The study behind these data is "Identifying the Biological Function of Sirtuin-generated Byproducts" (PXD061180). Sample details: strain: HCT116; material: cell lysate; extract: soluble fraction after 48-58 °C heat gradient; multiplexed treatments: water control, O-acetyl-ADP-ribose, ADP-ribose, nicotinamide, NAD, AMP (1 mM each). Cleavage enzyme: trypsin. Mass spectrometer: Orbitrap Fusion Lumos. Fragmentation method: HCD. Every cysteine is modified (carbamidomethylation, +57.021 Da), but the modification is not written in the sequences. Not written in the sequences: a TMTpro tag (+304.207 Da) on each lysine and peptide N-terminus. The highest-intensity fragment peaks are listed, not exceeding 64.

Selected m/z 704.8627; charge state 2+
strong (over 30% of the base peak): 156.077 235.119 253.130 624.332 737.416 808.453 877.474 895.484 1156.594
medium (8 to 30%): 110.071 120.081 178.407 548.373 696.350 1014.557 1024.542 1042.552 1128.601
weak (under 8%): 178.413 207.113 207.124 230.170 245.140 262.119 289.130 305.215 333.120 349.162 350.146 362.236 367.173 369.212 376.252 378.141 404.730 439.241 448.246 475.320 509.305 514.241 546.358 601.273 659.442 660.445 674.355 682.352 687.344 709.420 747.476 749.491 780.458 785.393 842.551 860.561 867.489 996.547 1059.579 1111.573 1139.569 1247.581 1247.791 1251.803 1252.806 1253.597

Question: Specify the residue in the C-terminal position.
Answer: It is histidine (H).

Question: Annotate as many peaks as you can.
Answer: 110.071 imm. H, 120.081 imm. F, 156.077 y1+, 235.119 y2-H2O+, 253.130 y2+, 262.119 int. FN, 305.215 tag ion, 349.162 y3-H2O+, 350.146 y3-NH3+, 362.236 b1+, 367.173 y3+, 509.305 b2+, 514.241 y4+, 601.273 y5+, 624.332 b3+, 696.350 parent-NH3++, 709.420 a4+, 737.416 b4+, 780.458 a5+, 785.393 y7+, 808.453 b5+, 867.489 a6+, 877.474 b6-H2O+, 895.484 b6+, 1014.557 a7+, 1024.542 b7-H2O+, 1042.552 b7+, 1128.601 a8+, 1139.569 b8-NH3+, 1156.594 b8+

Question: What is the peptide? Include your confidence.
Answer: GFDLASFNPH (prob. 0.99)

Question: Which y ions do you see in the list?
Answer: y1, y2, y3, y4, y5 and y7.

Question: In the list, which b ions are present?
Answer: b1, b2, b3, b4, b5, b6, b7 and b8.